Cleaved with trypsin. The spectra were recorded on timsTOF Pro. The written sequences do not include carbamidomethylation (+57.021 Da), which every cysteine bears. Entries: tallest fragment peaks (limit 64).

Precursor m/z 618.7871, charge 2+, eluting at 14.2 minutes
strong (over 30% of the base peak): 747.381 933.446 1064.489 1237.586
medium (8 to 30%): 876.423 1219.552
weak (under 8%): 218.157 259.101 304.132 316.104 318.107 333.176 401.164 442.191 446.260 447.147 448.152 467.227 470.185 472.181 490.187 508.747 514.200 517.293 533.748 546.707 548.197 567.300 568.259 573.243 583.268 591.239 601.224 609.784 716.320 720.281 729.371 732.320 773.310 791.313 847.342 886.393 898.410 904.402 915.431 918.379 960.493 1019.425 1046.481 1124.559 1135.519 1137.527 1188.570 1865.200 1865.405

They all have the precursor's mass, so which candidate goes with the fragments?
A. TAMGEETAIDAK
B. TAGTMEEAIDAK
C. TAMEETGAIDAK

(A)

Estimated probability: 99%
Explained peaks: 304.132 -> b3 | 318.107 -> MGE internal | 333.176 -> y3 | 446.260 -> y4 | 447.147 -> MGEE internal | 467.227 -> y9(2+) | 472.181 -> b5-18 | 490.187 -> b5 | 517.293 -> y5 | 568.259 -> y11(2+) | 601.224 -> b6-18 | 609.784 -> precursor-18(2+) | 720.281 -> b7 | 729.371 -> y7-18 | 747.381 -> y7 | 773.310 -> b8-18 | 791.313 -> b8 | 876.423 -> y8 | 886.393 -> b9-18 | 904.402 -> b9 | 915.431 -> y9-18 | 933.446 -> y9 | 1019.425 -> b10 | 1046.481 -> y10-18 | 1064.489 -> y10 | 1135.519 -> y11